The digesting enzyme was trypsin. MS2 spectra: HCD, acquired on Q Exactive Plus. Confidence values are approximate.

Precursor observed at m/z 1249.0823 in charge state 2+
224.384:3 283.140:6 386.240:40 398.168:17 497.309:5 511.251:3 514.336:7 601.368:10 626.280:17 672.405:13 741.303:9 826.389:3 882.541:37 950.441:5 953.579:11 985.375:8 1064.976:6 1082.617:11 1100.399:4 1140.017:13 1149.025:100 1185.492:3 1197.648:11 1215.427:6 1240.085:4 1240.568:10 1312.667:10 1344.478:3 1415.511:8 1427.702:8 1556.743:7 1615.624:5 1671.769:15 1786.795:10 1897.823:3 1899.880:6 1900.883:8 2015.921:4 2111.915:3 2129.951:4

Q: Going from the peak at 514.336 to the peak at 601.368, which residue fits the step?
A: Delta = 87.032; match: serine (S) (residue mass 87.032).

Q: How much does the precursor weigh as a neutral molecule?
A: With 1.00728 as the proton mass, (m/z − 1.00728) × 2 = 2496.150 Da.

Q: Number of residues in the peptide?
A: 24 residues.

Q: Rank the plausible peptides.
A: SLPANDLDDEDDDEAPLASKPAAK
Confidence in the match: 0.99

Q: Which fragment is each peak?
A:
1149.025  y22 2+
386.240  y4
882.541  y9
398.168  int. PAND
626.280  int. PANDLD
1671.769  y16
672.405  y7
1140.017  y22-H2O 2+
953.579  y10
1197.648  y12
1082.617  y11
601.368  y6
1786.795  y17
1240.568  precursor-NH3 2+
1312.667  y13
1900.883  y18 iso1
1427.702  y14
514.336  y5
1556.743  y15
283.140  int. PAN
1064.976  y20 2+
1899.880  y18
1615.624  b15
497.309  y5-NH3
950.441  y18 2+
1240.085  precursor-H2O 2+
1185.492  b11
826.389  b8
2111.915  b20
511.251  int. PANDL